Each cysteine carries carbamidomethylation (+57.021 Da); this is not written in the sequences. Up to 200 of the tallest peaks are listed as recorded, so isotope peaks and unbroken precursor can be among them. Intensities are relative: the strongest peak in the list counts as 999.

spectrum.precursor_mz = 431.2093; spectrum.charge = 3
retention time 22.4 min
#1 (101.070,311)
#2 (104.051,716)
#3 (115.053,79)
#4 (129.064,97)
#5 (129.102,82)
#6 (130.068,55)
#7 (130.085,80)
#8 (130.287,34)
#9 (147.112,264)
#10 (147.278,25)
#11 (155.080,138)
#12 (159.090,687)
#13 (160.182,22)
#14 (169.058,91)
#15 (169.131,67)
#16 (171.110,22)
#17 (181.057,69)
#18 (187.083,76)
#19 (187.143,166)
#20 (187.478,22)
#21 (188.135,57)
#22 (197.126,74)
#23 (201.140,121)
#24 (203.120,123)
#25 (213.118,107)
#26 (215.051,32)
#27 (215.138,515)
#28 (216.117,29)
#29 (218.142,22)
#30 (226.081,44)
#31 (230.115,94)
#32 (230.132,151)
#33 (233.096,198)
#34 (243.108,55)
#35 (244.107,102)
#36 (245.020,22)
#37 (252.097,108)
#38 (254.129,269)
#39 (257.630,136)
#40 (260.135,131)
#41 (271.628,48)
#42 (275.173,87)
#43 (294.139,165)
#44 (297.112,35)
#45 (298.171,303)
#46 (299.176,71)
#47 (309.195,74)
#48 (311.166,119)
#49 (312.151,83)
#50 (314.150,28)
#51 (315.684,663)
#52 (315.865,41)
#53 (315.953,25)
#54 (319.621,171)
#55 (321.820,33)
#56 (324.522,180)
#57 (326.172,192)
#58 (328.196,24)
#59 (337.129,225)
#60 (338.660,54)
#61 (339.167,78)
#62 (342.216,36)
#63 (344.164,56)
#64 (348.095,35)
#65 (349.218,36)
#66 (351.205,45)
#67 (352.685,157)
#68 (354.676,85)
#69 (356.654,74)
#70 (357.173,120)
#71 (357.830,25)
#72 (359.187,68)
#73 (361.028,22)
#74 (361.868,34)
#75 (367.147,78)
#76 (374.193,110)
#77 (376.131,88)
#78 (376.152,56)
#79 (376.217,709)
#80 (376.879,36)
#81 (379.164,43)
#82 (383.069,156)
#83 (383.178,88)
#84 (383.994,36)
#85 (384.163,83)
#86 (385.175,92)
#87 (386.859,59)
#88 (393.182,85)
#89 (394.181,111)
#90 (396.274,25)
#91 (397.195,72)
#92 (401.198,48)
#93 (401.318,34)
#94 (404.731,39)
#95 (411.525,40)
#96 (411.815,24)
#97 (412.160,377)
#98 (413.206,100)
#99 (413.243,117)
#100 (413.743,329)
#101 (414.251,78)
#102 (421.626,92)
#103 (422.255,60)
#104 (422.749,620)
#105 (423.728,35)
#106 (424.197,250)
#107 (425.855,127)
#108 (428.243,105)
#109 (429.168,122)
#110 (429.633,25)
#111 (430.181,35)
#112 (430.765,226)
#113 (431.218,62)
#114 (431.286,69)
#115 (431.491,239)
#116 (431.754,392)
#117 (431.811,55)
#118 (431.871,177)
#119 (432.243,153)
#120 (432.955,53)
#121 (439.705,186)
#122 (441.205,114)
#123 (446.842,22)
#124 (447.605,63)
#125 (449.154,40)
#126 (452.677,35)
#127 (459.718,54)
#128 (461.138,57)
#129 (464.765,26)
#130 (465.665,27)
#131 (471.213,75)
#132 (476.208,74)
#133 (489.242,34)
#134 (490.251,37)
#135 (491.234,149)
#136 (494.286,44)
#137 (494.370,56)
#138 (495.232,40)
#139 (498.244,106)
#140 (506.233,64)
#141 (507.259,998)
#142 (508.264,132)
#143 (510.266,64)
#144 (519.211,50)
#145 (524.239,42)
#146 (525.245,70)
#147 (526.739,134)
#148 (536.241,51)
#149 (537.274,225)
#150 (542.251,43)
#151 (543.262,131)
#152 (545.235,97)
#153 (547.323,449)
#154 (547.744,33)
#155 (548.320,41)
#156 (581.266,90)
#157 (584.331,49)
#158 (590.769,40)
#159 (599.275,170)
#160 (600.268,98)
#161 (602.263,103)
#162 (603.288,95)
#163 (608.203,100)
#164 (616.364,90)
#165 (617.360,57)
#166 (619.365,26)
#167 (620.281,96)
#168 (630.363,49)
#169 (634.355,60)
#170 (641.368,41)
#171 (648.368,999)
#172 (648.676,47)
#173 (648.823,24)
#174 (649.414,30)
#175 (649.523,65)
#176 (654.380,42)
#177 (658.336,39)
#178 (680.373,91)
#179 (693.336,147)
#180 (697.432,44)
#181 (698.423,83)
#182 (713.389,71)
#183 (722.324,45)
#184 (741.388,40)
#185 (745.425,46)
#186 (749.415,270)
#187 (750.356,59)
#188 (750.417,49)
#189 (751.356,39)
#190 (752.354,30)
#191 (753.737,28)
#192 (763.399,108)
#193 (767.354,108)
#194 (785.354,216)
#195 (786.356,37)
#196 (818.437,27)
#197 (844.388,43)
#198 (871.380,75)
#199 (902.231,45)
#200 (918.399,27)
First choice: ENLGQGWMTQK, very high
Modified residues: none; Calculated monoisotopic mass: 1290.6027 Da; Precursor error: +2.6 ppm; Cleavages seen: 8 of 10; Protein match: Epoxide hydrolase 1 (EPHX1, P07099); Protein positions: 376-386; Neutral mass: 1290.606 Da; Residues the ladder does not order: E1-L3
Ion assignments:
  101.070 Imm-Q
  104.051 Imm-M
  129.102 y1-H2O
  130.085 y1-NH3
  147.112 y1
  159.090 Imm-W
  226.081 b2-H2O
  243.108 internal-GQG
  254.129 y4++
  275.173 y2
  338.660 y5-NH3++
  339.167 b3-H2O
  357.173 b3
  359.187 y3-NH3
  376.217 y3
  439.705 y7++
  489.242 y4-H2O
  507.259 y4
  508.264 y4 isotope
  524.239 b5-H2O
  542.251 b5
  581.266 b6-H2O
  599.275 b6
  693.336 y5
  750.356 y6
  751.356 y6 isotope
  752.354 y6 2nd isotope
  767.354 b7-H2O
  785.354 b7
  786.356 b7 isotope
  918.399 y8-NH3

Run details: Organism: Homo sapiens. Conditions of this sample: strain: HepaRG; material: differentiated HepaRG cells; genotype: vector control. Peptides were generated by digestion with trypsin. Instrument = 6550 iFunnel Q-TOF LC/MS.